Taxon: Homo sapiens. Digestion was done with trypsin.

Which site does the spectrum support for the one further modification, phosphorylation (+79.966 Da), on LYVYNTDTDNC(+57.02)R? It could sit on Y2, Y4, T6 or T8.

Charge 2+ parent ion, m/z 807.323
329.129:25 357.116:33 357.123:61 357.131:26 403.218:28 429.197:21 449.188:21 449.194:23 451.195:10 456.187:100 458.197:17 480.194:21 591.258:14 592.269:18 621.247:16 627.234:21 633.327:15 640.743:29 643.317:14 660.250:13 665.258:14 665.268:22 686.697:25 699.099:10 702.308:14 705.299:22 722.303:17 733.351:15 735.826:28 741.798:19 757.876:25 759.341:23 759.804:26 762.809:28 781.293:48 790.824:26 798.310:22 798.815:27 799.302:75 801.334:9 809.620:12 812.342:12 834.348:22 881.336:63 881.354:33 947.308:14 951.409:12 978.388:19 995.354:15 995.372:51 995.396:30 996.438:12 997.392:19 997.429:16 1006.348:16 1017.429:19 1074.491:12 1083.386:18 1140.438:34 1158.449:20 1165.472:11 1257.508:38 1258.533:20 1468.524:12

Placement on Y2 fits b2 at 357.123, b3 at 456.187 and y10 at 1257.508; placement on Y4 does not. Take b2 at 357.123, b3 at 456.187 and y7 at 881.336: this evidence fits Y2 and not T6. Putting the modification on Y2 matches b2 at 357.123, b3 at 456.187 and y7 at 881.336; putting it on T8 does not. The site is Y2, and the peptide is written LY(+79.97)VYNTDTDNC(+57.02)R.

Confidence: firm
Annotation: 329.129 a2, 357.123 b2, 449.194 y3, 456.187 b3, 665.268 y5, 798.310 prec-H2O++, 798.815 prec-NH3++, 834.348 b6, 881.336 y7, 995.396 y8, 1140.438 y9-H2O, 1158.449 y9, 1257.508 y10